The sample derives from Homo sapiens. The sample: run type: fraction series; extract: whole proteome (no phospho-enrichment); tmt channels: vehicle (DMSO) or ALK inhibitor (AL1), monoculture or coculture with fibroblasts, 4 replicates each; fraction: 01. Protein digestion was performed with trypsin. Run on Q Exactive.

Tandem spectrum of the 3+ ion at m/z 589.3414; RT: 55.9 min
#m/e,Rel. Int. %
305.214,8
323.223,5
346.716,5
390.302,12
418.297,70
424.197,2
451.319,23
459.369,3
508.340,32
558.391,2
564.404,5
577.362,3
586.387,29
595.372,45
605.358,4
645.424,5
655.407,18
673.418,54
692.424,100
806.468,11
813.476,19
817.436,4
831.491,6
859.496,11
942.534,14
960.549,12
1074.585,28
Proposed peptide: [+304.2071]-IPASWTNPSGK[+304.2071]
Match probability: 99%
PTMs: a TMTpro tag on the N-terminus and a TMTpro tag on K11; Elemental formula: C68[13C]14H130N16[15N]4O22; Intensity explained: 91%; Protein: Tripeptidyl-peptidase 2 (TPP2, P29144); Position in protein: 99-109; Taxon: Homo sapiens; Neutral mass: 1765.002 Da; Order taken from the database: P2-A3
Identified fragments: intact tag (305.214), y4 2+ (346.716), a1 (390.302), b1 (418.297), y1 (451.319), y2 (508.340), a3 (558.391), y3-H2O (577.362), b3 (586.387), y3 (595.372), a4 (645.424), b4-H2O (655.407), b4 (673.418), y4 (692.424), y5 (806.468), b5 (859.496), b6-H2O (942.534), b6 (960.549), b7 (1074.585)